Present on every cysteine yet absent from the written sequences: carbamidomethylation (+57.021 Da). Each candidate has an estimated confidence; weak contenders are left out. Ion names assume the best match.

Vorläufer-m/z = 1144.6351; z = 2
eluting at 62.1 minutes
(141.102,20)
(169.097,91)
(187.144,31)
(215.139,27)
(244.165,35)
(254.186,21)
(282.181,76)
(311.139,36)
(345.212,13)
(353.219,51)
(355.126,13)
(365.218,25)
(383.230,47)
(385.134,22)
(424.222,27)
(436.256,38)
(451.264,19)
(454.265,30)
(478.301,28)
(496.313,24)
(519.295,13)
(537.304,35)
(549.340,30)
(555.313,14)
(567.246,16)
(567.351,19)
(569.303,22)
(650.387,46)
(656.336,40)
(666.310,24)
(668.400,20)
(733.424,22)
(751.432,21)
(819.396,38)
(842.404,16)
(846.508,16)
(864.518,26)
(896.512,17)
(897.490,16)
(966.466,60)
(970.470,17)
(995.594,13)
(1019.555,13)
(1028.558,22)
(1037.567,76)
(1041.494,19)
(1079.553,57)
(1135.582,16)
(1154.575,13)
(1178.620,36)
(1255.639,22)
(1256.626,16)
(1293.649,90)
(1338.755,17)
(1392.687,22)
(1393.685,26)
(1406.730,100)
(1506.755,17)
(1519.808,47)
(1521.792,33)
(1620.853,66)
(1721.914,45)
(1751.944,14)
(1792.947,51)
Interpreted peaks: y(2) +PK at 244.165, y(3) +T at 345.212, y(5) +HS at 569.303, y(6) +S at 656.336, y(7) +Y at 819.396, y(8) +F at 966.466, y(9) +L at 1079.553, y(10) +V at 1178.620, y(11) +D at 1293.649, y(12) +I at 1406.730, y(13) +L at 1519.808, y(14) +T at 1620.853, y(15) +T at 1721.914, y(16) +A at 1792.947, y(19)++ +PAI at 1037.567, b(2) +TL at 215.139, b(4) +PA at 383.230, b(5) +I at 496.313, b(6) +A at 567.351, b(7) +T at 668.400, y(19)-H2O++ at 1028.558, b(4)-H2O at 365.218, b(5)-H2O at 478.301, b(6)-H2O at 549.340, b(7)-H2O at 650.387, b(8)-H2O at 751.432, b(9)-H2O at 864.518, a(2) at 187.144, int. PA-CO at 141.102, int. PA at 169.097, int. LPA at 282.181, int. FY at 311.139, int. PAIA at 353.219, int. LFY at 424.222, int. PAIAT at 454.265, int. PAIATT at 555.313
Top candidate: TLPAIATTLIDVLFYSHSTPK (99%)
PTMs: none; Error: +4.0 ppm; Intensity explained: 73%; Cleavages seen: 16 of 20; Source protein: Cytosolic arginine sensor for mTORC1 subunit 1 (CASTOR1, Q8WTX7); Observed mass: 2287.256 Da

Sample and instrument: The sample was sourced from Homo sapiens. Spectra were acquired by HCD fragmentation.